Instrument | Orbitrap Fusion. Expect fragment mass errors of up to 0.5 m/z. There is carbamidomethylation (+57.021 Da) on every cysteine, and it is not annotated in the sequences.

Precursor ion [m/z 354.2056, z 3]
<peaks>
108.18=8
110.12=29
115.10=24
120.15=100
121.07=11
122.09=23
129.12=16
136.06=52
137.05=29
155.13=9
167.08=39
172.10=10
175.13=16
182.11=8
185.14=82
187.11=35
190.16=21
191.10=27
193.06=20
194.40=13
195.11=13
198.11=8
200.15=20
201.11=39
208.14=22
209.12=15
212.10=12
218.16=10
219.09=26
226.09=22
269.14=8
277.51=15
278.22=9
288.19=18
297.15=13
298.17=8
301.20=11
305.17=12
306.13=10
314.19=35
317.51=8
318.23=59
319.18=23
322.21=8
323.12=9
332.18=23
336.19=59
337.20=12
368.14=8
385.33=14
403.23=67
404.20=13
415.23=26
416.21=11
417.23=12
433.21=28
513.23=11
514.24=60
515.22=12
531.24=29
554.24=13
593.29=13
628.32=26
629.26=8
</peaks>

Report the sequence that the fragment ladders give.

The precursor at m/z 354.2056, charge 3+, has a neutral mass of 1059.595 Da.

Series: y; read from: C-terminus; start: water plus a proton (19.018):
y 185.14: +166.12 = unidentified residues
y 332.18: +147.04 = F
y 403.23: +71.05 = A
y 531.24: +128.01 = K/Q
y 628.32: +97.08 = P
Beyond the last y ion, up to the whole peptide (MH+): 432.28 = unidentified residues

Start at 1.007 (a proton) and follow the b series from the N-terminus:
b 208.14: +207.13 = unidentified residues
b 336.19: +128.05 = K/Q
b 433.21: +97.02 = P

That gives (207.13 Da)(K/Q)PP(K/Q)AF(166.12 Da); these steps do not settle the rest.

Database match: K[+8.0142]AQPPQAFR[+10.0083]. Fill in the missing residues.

207.13: K[+8.0142]A, 207.146 by calculation
166.12: R[+10.0083], 166.109 by calculation
The peptide's calculated mass is 1059.594 Da.

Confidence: 99%
Peak labels:
* 120.15 = immonium F
* 167.08 = y1-H2O
* 185.14 = y1
* 190.16 = b2-H2O
* 191.10 = b2-NH3
* 208.14 = b2
* 314.19 = y2-H2O
* 318.23 = b3-H2O
* 332.18 = y2
* 336.19 = b3
* 403.23 = y3
* 404.20 = y3 isotope
* 433.21 = b4
* 531.24 = y4
* 628.32 = y5
* 629.26 = y5 isotope